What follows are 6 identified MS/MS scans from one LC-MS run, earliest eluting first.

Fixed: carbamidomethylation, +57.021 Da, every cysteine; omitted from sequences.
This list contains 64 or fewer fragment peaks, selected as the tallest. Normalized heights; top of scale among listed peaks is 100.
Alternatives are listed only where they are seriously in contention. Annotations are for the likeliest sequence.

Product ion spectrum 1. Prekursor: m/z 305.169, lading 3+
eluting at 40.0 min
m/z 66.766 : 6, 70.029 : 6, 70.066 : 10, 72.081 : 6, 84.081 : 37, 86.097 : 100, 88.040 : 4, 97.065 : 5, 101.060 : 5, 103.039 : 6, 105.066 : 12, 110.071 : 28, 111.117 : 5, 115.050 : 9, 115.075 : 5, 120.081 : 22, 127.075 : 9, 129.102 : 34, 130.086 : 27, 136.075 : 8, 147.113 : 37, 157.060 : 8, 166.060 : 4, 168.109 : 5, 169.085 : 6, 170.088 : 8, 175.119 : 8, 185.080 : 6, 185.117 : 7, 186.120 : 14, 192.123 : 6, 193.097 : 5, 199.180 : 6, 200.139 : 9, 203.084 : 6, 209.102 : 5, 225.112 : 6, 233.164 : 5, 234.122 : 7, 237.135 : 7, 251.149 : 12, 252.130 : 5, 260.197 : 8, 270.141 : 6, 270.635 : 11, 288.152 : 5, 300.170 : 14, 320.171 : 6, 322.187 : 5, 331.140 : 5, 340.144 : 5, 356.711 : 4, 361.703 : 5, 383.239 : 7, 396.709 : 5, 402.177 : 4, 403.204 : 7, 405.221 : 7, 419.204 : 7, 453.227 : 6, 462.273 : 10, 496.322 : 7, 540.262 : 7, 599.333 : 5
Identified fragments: 147.113 (y1 +K) | 260.197 (y2 +I) | 462.273 (y4 +AM) | 599.333 (y5 +H) | 300.170 (y5^2) | 356.711 (y6^2 +L) | 129.102 (y1-18) | 130.086 (y1-17) | 405.221 (y7-17^2) | 322.187 (internal LHA) | 340.144 (internal HAM) | 453.227 (internal LHAM) | 84.081 (Imm-K-17) | 86.097 (Imm-L/I) | 110.071 (Imm-H)
Shortlist: {"SNLHAMIK": "99%"}
Cleavages seen: 5 of 7; Organism: Mus musculus

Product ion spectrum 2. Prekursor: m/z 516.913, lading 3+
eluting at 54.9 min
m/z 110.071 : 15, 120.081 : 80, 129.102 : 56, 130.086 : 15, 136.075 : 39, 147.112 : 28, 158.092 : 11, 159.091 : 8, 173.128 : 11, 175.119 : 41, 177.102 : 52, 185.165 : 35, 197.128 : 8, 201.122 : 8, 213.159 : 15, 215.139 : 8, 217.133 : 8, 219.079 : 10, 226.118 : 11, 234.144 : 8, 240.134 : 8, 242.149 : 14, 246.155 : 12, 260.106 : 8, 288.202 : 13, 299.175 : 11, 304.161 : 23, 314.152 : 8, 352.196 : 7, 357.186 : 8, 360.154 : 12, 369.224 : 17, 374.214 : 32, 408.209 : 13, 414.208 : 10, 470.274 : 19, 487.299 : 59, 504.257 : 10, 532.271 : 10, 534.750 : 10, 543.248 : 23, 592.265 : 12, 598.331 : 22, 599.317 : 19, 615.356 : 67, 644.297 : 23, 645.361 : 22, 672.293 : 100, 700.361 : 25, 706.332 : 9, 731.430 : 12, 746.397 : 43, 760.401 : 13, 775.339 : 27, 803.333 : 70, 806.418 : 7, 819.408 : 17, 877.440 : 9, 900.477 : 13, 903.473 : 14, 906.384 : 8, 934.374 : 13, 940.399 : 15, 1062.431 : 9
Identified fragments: 175.119 (y1 +R) | 246.155 (y2 +A) | 374.214 (y3 +Q) | 487.299 (y4 +L) | 615.356 (y5 +Q) | 746.397 (y6 +M) | 877.440 (y7 +M) | 414.208 (b3 +RQE) | 543.248 (b4 +E) | 672.293 (b5 +E) | 803.333 (b6 +M) | 934.374 (b7 +M) | 1062.431 (b8 +Q) | 158.092 (y1-17) | 357.186 (y3-17) | 470.274 (y4-17) | 598.331 (y5-17) | 644.297 (a5) | 775.339 (a6) | 906.384 (a7) | 242.149 (internal QL) | 260.106 (internal MQ)
Shortlist: {"RQEEEMMQLQAR": "99%"}
Cleavages seen: 9 of 11; Organism: Mus musculus
Probably mixed in: MSLTETPPR [z=2] - 219.079 (b2) | 369.224 (y3) | 599.317 (y5) | 700.361 (y6) | 900.477 (y8)

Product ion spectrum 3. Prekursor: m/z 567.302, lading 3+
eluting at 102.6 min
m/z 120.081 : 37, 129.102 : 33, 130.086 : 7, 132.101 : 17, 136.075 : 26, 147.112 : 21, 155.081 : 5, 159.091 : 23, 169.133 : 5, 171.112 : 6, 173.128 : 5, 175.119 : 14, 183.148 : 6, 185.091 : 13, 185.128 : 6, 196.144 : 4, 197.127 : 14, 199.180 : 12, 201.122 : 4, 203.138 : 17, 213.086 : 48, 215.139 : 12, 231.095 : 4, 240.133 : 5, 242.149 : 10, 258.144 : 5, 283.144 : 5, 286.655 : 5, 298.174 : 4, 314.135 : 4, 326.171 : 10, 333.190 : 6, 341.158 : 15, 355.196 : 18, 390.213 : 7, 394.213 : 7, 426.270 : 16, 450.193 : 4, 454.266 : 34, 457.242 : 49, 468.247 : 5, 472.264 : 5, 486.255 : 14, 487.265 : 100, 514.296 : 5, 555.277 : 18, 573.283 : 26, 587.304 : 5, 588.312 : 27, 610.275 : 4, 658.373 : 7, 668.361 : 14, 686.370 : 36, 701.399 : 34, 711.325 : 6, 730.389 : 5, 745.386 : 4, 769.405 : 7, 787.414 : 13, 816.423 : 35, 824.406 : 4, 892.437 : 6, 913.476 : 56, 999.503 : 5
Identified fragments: 147.112 (y1 +K) | 333.190 (y2 +W) | 390.213 (y3 +G) | 487.265 (y4 +P) | 588.312 (y5 +T) | 701.399 (y6 +I) | 816.423 (y7 +D) | 913.476 (y8 +P) | 457.242 (y8^2) | 258.144 (b2 +KE) | 486.255 (b4 +LD) | 573.283 (b5 +S) | 686.370 (b6 +I) | 787.414 (b7 +T) | 394.213 (b7^2) | 999.503 (b9 +PD) | 129.102 (y1-18) | 130.086 (y1-17) | 240.133 (b2-18) | 468.247 (b4-18) | 555.277 (b5-18) | 668.361 (b6-18) | 769.405 (b7-18) | 658.373 (a6) | 155.081 (internal PG) | 173.128 (internal SI-28) | 185.091 (internal PD-28) | 197.127 (internal IT-18) | 201.122 (internal SI) | 213.086 (internal PD) | 215.139 (internal IT) | 314.135 (internal TPD) | 326.171 (internal PDI) | 341.158 (internal PGW) | 159.091 (Imm-W)
Shortlist: {"KELDSITPDITPGWK": "99%"}
Cleavages seen: 12 of 14; Organism: Mus musculus

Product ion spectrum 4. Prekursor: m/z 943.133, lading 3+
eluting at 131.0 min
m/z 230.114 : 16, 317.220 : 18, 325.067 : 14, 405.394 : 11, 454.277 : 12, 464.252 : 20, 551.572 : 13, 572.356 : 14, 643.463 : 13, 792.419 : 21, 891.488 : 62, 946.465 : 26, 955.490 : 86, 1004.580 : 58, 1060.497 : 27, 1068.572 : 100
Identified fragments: 317.220 (y3 +GLK) | 464.252 (y4 +M[+15.9949]) | 792.419 (y7 +QTV) | 955.490 (y8 +Y) | 1068.572 (y9 +L) | 946.465 (b8) | 1060.497 (b9 +N) | 891.488 (y8-64) | 1004.580 (y9-64) | 230.114 (internal TQ)
Shortlist: {"LKEEDM[+15.9949]ALNTQQDNILYQTVM[+15.9949]GLK": "90%"}
Cleavages seen: 7 of 23; Organism: Mus musculus

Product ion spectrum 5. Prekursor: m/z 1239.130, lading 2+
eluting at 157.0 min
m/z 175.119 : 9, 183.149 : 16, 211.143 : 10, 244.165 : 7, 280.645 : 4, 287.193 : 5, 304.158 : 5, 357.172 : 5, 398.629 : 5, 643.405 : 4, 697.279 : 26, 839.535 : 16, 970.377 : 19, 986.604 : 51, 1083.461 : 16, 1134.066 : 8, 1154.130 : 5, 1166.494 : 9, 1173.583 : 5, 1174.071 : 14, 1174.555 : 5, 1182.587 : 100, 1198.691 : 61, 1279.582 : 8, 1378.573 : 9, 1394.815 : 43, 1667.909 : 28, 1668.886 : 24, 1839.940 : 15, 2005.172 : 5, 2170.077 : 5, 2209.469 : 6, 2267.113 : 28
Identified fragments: 175.119 (y1 +R) | 304.158 (y2 +E) | 643.405 (y5 +LLL) | 839.535 (y7 +PV) | 986.604 (y8 +F) | 1198.691 (y10 +PD) | 1394.815 (y12 +PV) | 1667.909 (y15 +GSE) | 1839.940 (y17 +GD) | 2170.077 (y21) | 2267.113 (y22 +P) | 1134.066 (y22^2) | 1182.587 (y23^2 +P) | 211.143 (b2 +IP) | 1083.461 (b12) | 1279.582 (b14 +PV) | 1173.583 (y23-18^2) | 1174.071 (y23-17^2) | 183.149 (a2)
Shortlist: {"IPPSGGEGDGSEPVPDFPVLLLER": "99%"}
Cleavages seen: 12 of 23; Organism: Mus musculus

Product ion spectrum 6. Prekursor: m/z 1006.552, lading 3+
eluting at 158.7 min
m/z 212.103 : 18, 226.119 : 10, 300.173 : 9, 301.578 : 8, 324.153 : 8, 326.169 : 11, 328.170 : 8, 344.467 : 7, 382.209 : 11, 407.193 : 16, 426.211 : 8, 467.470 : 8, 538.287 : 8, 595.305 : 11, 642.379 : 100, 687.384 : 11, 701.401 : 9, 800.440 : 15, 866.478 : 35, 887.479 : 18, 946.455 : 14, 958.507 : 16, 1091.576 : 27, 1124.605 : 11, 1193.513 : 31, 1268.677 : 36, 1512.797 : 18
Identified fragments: 642.379 (y6) | 800.440 (y8 +SA) | 887.479 (y9 +S) | 958.507 (y10 +A) | 1268.677 (y13 +PNV) | 1512.797 (y15 +PF) | 866.478 (b9) | 1091.576 (b11 +PQ) | 212.103 (internal PN) | 226.119 (internal PQ) | 328.170 (internal PMV) | 382.209 (internal PNVA)
Shortlist: {"LPMVAGPLSPQLLTSPFPNVASSAPPLTSK": "90%"}
Cleavages seen: 8 of 29; Organism: Mus musculus

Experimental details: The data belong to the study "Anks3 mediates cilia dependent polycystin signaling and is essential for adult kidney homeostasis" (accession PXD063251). Organism(s): Mus musculus. Anti-Anks3 immunoprecipitation with Protein G magnetic beads; SDS-PAGE, 75 kDa band excised, in-gel reduction, alkylation and trypsin digestion; nanoACQUITY C18 nanoLC, Orbitrap HCD MS/MS, label-free quantitation, triplicate injections. Conditions of this sample: strain: Pkd1 flox/flox; Pax8rtTA; TetOCre; material: primary kidney cell culture; extract: anti-Anks3 immunoprecipitate, 75 kDa gel band. Digestion of the proteins employed trypsin. The measurements were made on Q Exactive Plus.